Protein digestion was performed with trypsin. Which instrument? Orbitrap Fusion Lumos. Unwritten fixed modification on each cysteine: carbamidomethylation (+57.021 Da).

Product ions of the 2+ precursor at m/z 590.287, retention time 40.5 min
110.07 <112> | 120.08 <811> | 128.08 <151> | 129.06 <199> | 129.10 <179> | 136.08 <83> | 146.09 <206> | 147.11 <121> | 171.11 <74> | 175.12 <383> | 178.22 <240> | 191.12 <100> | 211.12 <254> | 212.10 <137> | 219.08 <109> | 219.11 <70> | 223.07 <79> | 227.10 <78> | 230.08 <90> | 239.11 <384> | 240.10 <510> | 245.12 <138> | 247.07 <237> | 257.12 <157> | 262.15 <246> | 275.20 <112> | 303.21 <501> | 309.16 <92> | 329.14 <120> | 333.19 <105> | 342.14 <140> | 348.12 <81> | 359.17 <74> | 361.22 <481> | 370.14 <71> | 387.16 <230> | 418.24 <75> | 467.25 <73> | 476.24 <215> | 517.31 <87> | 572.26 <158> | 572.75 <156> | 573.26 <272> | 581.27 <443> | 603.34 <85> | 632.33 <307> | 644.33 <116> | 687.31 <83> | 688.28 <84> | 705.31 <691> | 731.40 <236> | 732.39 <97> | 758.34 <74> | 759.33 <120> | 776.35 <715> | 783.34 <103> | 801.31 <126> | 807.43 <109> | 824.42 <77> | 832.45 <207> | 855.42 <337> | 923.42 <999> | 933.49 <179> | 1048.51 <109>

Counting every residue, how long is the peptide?
10 residues.

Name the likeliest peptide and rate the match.
MDTTVDVDKR, probability 0.99

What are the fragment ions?
175.12	y1
219.08	a2
247.07	b2
303.21	y2
348.12	b3
418.24	y3
467.25	y8(2+)
517.31	y4
632.33	y5
731.40	y6
832.45	y7
933.49	y8
1048.51	y9